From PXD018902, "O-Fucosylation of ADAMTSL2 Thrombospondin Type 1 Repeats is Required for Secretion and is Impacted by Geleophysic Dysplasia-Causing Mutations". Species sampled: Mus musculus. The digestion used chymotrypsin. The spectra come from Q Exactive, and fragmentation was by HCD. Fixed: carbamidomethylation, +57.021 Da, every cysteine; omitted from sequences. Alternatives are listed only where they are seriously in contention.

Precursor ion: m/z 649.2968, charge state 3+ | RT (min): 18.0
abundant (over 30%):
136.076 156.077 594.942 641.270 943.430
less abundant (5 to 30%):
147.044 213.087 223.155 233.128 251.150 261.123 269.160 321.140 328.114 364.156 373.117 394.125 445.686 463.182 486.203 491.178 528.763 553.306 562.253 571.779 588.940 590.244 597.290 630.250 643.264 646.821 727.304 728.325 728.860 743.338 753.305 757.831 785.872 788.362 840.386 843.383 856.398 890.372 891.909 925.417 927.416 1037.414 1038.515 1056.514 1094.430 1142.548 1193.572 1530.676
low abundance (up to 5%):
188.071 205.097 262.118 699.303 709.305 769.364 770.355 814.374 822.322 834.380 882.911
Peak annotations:
| m/z | ion |
|---|---|
| 136.076 | imm. Y |
| 156.077 | y1 |
| 641.270 | y5 |
| 594.942 | y15^3+ |
| 943.430 | y8 |
| 269.160 | y2 |
| 843.383 | y14^2+ |
| 891.909 | y15^2+ |
| 727.304 | internal PDDYVH |
| 597.290 | y10^2+ |
| 1056.514 | y9 |
| 491.178 | b4 |
| 233.128 | a2 |
| 328.114 | internal PDD |
| 373.117 | internal PCD |
| 486.203 | internal PCDL |
| 1193.572 | y10 |
| 251.150 | y2-H2O |
| 590.244 | internal PDDYV |
| 785.872 | y13^2+ |
| 890.372 | b7 |
| 213.087 | internal PD |
| 925.417 | y8-H2O |
| 856.398 | y7 |
| 445.686 | b7^2+ |
| 261.123 | b2 |
| 463.182 | a4 |
| 646.821 | y11^2+ |
| 753.305 | b6 |
| 321.140 | y5^2+ |
| 394.125 | internal DDY |
| 528.763 | y9^2+ |
| 769.364 | y6 |
| 834.380 | y14-H2O^2+ |
| 882.911 | y15-H2O^2+ |
Ranking:
#1 YPDDYVHISSKPCDLH: 0.99
Modifications: only the fixed ones | Molecular formula: C86H124N22O28S | Precursor error: +0.5 ppm | Intensity explained: 78% | Cleavages seen: 13 of 15 | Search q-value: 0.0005 | Species: Mus musculus | Observed mass: 1944.869 Da | Specificity: one end was not made by the enzyme | Order taken from the database: P12-D14